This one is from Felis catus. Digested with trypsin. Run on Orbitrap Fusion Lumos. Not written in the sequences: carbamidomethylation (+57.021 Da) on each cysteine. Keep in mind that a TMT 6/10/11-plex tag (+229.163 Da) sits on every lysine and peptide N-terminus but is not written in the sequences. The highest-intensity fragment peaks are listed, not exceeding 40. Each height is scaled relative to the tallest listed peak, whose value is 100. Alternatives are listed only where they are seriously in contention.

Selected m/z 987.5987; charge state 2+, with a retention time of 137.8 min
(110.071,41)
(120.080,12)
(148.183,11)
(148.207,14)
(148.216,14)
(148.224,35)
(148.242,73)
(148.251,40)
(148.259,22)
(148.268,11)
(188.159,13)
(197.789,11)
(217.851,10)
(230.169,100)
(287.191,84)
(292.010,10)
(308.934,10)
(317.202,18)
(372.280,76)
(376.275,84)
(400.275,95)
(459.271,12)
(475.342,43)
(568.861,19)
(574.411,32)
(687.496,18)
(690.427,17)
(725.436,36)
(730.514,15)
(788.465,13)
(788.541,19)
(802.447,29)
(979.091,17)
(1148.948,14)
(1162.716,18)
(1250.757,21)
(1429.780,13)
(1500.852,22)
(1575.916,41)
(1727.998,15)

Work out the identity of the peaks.
y1+ 376.275, y2+ 475.342, y3+ 574.411, y4+ 687.496, y5+ 788.541, y9+ 1162.716, b1+ 287.191, b2+ 400.275, b5+ 725.436, a2+ 372.280, precursor-NH3++ 979.091, tag ion 230.169

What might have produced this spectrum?
GIPLDSSSSLTIVVK [high]

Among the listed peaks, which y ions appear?
y1, y2, y3, y4, y5 and y9.